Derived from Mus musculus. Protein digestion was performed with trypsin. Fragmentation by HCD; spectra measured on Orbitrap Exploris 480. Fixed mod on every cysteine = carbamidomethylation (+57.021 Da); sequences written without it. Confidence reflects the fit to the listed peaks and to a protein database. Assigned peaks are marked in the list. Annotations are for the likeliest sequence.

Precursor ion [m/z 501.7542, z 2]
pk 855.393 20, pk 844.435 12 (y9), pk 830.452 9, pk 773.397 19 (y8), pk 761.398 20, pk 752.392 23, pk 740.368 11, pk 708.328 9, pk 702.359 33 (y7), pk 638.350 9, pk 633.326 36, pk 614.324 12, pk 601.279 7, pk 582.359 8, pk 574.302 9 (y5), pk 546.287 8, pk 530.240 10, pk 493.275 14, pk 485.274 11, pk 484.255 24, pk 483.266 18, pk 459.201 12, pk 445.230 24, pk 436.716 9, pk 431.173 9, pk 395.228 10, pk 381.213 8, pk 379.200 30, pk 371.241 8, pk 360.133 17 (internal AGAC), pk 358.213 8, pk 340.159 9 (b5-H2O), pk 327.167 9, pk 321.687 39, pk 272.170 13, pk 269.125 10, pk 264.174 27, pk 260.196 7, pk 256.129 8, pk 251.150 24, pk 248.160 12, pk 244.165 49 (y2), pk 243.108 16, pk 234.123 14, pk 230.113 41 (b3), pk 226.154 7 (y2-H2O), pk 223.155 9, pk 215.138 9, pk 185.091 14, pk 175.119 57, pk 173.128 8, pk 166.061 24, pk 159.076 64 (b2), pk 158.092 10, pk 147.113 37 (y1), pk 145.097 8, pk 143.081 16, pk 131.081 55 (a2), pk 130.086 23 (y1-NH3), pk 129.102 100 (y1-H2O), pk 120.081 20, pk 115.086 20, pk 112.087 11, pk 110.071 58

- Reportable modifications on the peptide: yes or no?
  None to report.

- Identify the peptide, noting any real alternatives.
  SAAAGACAVPK
P(correct): 99%